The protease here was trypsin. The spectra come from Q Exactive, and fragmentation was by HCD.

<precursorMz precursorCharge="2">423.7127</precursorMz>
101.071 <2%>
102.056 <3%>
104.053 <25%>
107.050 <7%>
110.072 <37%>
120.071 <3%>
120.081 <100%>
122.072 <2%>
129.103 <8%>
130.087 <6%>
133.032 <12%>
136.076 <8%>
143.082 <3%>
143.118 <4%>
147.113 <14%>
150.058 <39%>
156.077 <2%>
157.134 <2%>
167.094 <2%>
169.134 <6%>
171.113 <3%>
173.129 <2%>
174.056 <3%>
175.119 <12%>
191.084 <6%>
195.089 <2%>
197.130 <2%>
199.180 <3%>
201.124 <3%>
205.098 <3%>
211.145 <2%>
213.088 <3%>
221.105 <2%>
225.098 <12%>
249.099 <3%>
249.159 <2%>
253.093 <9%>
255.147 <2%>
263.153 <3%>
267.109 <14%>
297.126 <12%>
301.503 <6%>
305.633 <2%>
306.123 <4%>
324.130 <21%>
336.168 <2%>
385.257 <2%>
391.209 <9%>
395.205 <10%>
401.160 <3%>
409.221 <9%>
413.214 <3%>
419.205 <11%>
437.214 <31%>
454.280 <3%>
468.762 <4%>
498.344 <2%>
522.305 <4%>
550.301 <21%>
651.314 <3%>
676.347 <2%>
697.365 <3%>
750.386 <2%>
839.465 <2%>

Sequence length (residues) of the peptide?
Its length is 7 residues.

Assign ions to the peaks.
y1 +M (150.058), y2 +F (297.126), b2 +EH (267.109), b3 +G (324.130), b4 +L (437.214), b5 +I (550.301), b6 +F (697.365), b2-H2O (249.099), b3-H2O (306.123), b4-H2O (419.205), a1 (102.056), a4 (409.221), a5 (522.305), internal-GL-CO (143.118), internal-HG-CO (167.094), internal-GL (171.113), internal-HG (195.089), imm(M) (104.053), imm(H) (110.072), imm(F) (120.081)

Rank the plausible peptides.
EHGLIFM [fairly high, 90%]